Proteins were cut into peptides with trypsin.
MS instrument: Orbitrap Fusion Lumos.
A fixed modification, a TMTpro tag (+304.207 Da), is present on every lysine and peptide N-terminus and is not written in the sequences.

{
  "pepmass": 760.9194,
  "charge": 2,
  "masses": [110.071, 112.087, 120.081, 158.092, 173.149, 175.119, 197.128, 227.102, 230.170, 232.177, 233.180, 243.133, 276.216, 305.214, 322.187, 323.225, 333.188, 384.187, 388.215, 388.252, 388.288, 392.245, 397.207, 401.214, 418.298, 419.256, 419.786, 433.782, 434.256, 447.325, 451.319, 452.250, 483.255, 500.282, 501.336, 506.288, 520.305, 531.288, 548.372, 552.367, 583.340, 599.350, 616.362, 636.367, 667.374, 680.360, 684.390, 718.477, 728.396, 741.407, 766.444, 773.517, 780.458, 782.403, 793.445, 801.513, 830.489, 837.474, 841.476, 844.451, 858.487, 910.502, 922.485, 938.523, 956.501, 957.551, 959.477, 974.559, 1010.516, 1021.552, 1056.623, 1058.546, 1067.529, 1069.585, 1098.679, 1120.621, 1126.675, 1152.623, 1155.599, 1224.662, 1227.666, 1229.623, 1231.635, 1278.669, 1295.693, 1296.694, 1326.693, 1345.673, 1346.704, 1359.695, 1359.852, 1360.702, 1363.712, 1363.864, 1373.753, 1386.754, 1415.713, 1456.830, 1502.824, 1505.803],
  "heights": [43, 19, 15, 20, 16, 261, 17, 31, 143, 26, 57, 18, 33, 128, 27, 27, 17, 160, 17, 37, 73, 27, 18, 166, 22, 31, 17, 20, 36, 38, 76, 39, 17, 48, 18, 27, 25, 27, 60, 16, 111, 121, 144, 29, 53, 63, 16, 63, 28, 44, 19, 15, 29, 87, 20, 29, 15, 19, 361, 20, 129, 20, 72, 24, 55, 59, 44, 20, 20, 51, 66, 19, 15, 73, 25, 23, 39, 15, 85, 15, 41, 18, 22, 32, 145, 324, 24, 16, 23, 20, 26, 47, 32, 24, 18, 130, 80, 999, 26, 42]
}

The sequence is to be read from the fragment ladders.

With m/z 760.9194 and charge 2+, the precursor has a neutral mass of 1519.824 Da.

y series read C-terminus first; origin at water plus a proton (19.018):
y1 175.119: +156.101 = R
y3 401.214: +226.095 = possibly E + P
y4 500.282: +99.068 = V
y5 599.350: +99.068 = V
y6 728.396: +129.046 = E
y7 841.476: +113.080 = L/I
y8 956.501: +115.025 = D
y9 1069.585: +113.084 = L/I
Mass difference, last y ion to MH+: 451.25 = M(+15.99) with the terminal +304.21

b-ion ladder, read starting at the N-terminus, from a single proton (1.007):
b1 452.250: +451.243 = M(+15.99) with the terminal +304.21
b3 680.360: +228.110 = possibly D + L/I, or E + V, or M + P
b4 793.445: +113.085 = L/I
b5 922.485: +129.040 = E
b6 1021.552: +99.067 = V
b7 1120.621: +99.069 = V
b9 1346.704: +226.083 = possibly E + P
Last b -> MH+ - H2O (whole peptide): 156.12 = R

Together the steps give M(ox)LDLEVV<226.083>R, with each open stretch written as its mass. I and L are not distinguished.

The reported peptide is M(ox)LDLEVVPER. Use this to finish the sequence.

226.083 Da is PE, whose residues add up to 226.095.
Its calculated mass is 1519.824 Da, and the precursor gives 1519.824.

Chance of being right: 0.99
Ions assigned: immonium R-NH3 at 112.087, y(1)-NH3+ at 158.092, y(1)+ at 175.119, intact tag at 305.214, y(3)-NH3+ at 384.187, y(3)+ at 401.214, b(1)+ at 452.250, y(4)-NH3+ at 483.255, y(4)+ at 500.282, b(2)-CH4SO+ at 501.336, y(5)+ at 599.350, b(3)-CH4SO+ at 616.362, b(3)+ at 680.360, y(6)+ at 728.396, b(4)+ at 793.445, y(7)+ at 841.476, b(5)-CH4SO+ at 858.487, b(5)+ at 922.485, y(8)+ at 956.501, b(6)-CH4SO+ at 957.551, b(6)+ at 1021.552, b(7)-CH4SO+ at 1056.623, y(9)+ at 1069.585, b(7)+ at 1120.621, b(9)+ at 1346.704